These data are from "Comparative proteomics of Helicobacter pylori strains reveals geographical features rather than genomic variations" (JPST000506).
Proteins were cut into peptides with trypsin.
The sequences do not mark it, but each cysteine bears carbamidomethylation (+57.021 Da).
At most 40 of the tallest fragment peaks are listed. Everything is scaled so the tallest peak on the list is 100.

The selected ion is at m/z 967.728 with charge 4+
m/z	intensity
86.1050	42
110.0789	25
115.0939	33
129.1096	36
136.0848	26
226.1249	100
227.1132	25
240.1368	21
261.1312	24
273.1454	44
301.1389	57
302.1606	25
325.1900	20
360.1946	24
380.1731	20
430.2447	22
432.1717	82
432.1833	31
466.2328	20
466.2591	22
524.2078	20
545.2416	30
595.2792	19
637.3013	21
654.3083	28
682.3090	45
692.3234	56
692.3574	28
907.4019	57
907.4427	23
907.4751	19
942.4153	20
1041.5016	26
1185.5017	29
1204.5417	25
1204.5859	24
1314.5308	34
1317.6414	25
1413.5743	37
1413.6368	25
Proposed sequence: NWMIHPYVYLIPQVGTLPGFKVEYDTNPEFSGR
Confidence: 90%
Modifications: none
Elemental formula: C182H263N43O49S
Theoretical neutral mass: 3866.9131 Da
Intensity explained: 53%
Peaks accounted for: y4 466.2328 | y5 595.2792 | y6 692.3234 | y8 907.4427 | y10 1185.5017 | y11 1314.5308 | y12 1413.6368 | b2 301.1389 | b3 432.1717 | b4 545.2416 | b5 682.3090 | b7 942.4153 | b8 1041.5016 | b9 1204.5417 | b10 1317.6414 | a2 273.1454 | a5 654.3083 | int. PQV 325.1900 | int. PYV 360.1946 | int. PGFK 430.2447 | immonium R 129.1096